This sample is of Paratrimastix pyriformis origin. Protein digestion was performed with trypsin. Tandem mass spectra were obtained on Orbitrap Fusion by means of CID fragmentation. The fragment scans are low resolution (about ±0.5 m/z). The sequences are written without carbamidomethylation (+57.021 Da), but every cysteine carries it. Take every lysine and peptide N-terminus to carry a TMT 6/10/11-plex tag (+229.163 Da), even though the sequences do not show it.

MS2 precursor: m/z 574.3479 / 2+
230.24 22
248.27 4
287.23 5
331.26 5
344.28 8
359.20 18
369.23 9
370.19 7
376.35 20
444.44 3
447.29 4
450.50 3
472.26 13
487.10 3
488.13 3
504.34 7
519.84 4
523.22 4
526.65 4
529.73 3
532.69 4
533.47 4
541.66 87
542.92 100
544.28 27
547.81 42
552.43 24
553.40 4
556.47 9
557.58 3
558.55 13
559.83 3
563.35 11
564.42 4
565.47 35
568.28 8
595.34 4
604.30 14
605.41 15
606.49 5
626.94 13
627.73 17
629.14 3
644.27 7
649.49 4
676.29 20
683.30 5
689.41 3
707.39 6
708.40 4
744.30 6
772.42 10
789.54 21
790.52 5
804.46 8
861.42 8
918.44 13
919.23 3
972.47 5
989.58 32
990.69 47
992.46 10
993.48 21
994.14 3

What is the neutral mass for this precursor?
In daltons, 1146.681, from (m/z − 1.00728) × 2.

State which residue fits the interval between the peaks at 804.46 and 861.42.
Gap 56.96: glycine (G), residue mass 57.02.

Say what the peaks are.
287.23 b1 | 344.28 b2 | 359.20 y1-NH3 | 376.35 y1 | 447.29 y2 | 544.28 y3 | 565.47 prec-H2O++ | 604.30 b4 | 683.30 b5-H2O | 689.41 y4-H2O | 707.39 y4 | 772.42 b6 | 804.46 y5 | 861.42 y6

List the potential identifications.
GGPYPAK
Est. probability: 99%

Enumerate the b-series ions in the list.
b1, b2, b4 and b6.

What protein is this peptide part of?
PUB domain-containing protein (PAPYR_6778, A0ABQ8UED5), residues 288 to 294.

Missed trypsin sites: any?
No.

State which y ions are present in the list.
y1, y2, y3, y4, y5 and y6.